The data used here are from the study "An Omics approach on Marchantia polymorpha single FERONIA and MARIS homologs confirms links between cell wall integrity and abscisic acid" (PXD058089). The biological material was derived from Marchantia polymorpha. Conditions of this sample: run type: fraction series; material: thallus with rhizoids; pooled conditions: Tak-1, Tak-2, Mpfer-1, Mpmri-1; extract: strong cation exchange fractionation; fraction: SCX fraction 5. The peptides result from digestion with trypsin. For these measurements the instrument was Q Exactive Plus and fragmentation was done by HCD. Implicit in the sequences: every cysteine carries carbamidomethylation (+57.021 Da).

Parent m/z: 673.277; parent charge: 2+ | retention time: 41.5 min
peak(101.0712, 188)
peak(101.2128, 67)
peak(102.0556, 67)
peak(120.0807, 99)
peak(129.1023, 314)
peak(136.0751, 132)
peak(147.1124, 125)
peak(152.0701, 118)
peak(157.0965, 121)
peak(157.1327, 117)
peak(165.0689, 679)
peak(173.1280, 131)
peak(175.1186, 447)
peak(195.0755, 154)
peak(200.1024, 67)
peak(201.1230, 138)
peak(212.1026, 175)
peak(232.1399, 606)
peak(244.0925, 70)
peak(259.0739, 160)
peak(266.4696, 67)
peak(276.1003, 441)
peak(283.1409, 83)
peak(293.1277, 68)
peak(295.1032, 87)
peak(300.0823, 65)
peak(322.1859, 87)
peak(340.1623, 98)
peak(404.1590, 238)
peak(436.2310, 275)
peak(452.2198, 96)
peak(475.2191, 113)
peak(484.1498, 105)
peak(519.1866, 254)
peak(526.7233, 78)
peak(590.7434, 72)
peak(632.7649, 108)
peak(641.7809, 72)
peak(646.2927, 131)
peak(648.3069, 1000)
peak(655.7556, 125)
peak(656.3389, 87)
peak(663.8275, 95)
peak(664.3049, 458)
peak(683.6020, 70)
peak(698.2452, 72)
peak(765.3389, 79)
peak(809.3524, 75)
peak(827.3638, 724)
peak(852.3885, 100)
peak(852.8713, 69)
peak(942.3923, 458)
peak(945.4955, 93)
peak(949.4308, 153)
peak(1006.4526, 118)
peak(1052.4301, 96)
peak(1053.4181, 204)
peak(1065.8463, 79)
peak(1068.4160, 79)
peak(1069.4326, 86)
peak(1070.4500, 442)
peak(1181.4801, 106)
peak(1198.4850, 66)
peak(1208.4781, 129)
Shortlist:
1. M[+15.9949]QQDYP[+15.9949]DNFR: fair, 70%
2. other: speculative, 30%
Annotation: 175.1186 -> y1, 322.1859 -> y2, 436.2310 -> y3, 664.3049 -> y5, 827.3638 -> y6, 942.3923 -> y7, 1070.4500 -> y8, 276.1003 -> b2, 404.1590 -> b3, 519.1866 -> b4, 646.2927 -> y5-H2O, 809.3524 -> y6-H2O, 1053.4181 -> y8-NH3, 526.7233 -> y8-H2O++, 1181.4801 -> y9-NH3, 212.1026 -> b2-CH4SO, 259.0739 -> b2-NH3, 340.1623 -> b3-CH4SO, 244.0925 -> internal QD, 101.0712 -> Q immonium, 120.0807 -> F immonium, 136.0751 -> Y immonium